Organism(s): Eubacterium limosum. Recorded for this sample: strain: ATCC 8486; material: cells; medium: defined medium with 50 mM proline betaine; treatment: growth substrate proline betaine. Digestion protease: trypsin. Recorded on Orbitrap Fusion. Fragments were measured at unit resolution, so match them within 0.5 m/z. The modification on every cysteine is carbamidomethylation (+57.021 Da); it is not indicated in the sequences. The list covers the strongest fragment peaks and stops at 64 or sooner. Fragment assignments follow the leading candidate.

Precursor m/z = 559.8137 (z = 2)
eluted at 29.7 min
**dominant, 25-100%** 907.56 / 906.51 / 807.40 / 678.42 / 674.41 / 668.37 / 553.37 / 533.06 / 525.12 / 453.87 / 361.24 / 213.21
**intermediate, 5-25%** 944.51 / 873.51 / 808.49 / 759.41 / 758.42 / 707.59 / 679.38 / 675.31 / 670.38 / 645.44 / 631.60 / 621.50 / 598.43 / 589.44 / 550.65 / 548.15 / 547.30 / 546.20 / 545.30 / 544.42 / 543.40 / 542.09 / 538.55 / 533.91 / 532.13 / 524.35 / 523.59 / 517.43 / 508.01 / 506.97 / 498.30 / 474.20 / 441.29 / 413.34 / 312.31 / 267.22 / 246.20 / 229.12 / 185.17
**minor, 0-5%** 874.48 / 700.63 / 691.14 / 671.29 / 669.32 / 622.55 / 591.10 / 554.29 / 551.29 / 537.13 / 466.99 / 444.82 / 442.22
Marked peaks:
| m/z | ion |
|---|---|
| 246.20 | y2 |
| 361.24 | y3 |
| 474.20 | y4 |
| 621.50 | y5 |
| 678.42 | y6 |
| 807.40 | y7 |
| 906.51 | y8 |
| 453.87 | y8 2+ |
| 213.21 | b2 |
| 312.31 | b3 |
| 441.29 | b4 |
| 498.30 | b5 |
| 645.44 | b6 |
| 758.42 | b7 |
| 873.51 | b8 |
| 944.51 | b9 |
| 229.12 | y2-NH3 |
| 444.82 | y8-H2O 2+ |
| 185.17 | a2 |
| 413.34 | a4 |
| 442.22 | b4 isotope |
| 622.55 | y5 isotope |
| 679.38 | y6 isotope |
| 759.41 | b7 isotope |
| 808.49 | y7 isotope |
| 874.48 | b8 isotope |
| 907.56 | y8 isotope |
Suggested sequence: IVVEGFLN(+0.98)AR
Confidence in the match: secure, 99%
Modified residues: deamidation on N8; Chemical formula: C51H83N13O15; Calculated mass: 1117.6132 Da; Error: -0.3 ppm; Matched intensity: 55%; Backbone bonds with an ion: 8 of 9; From protein: D-alanine--D-alanine ligase (ddl, A0A6N2Z8H5); Organism: Eubacterium limosum; Neutral mass: 1117.613 Da; Stretches of unproven order: I1-V2